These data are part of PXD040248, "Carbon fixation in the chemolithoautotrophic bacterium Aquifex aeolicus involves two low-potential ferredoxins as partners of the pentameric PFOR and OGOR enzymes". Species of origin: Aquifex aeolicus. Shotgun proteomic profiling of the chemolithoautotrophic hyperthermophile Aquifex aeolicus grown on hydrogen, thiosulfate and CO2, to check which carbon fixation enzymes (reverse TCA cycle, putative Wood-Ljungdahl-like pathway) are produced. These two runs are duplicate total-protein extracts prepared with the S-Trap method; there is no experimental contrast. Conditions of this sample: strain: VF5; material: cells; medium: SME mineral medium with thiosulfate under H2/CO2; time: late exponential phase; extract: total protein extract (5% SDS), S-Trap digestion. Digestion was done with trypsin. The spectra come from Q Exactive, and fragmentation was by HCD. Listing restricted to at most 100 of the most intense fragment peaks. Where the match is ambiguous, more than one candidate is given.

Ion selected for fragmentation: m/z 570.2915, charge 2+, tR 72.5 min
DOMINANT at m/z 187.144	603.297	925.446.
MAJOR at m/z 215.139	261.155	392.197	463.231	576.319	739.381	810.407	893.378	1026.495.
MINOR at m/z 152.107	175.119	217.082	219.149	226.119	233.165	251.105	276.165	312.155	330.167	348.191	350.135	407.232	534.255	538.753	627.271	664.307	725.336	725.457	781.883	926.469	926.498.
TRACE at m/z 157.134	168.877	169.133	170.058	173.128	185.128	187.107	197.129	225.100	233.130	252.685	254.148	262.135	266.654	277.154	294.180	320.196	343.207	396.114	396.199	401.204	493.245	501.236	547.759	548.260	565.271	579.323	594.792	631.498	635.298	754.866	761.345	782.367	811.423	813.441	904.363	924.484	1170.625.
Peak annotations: 187.14 [a2+], 925.45 [y8+], 463.23 [y4+], 215.14 [b2+], 261.16 [y2+], 1026.50 [y9+], 739.38 [y6+], 576.32 [y5+], 392.20 [y3+], 312.16 [b3-H2O+], 350.14 [internal DAY], 217.08 [internal TD], 330.17 [b3+], 348.19 [internal AYL], 197.13 [b2-H2O+], 401.20 [b4+], 185.13 [internal LA], 277.15 [internal YL], 157.13 [internal LA-CO]
First choice: LTDAYLAMNK, 99%
Mods: none | Chemical formula: C50H82N12O16S | Precursor error: -0.7 ppm | Intensity explained: 45% | Observed mass: 1138.568 Da | Order not fixed by the main ion series: N9-K10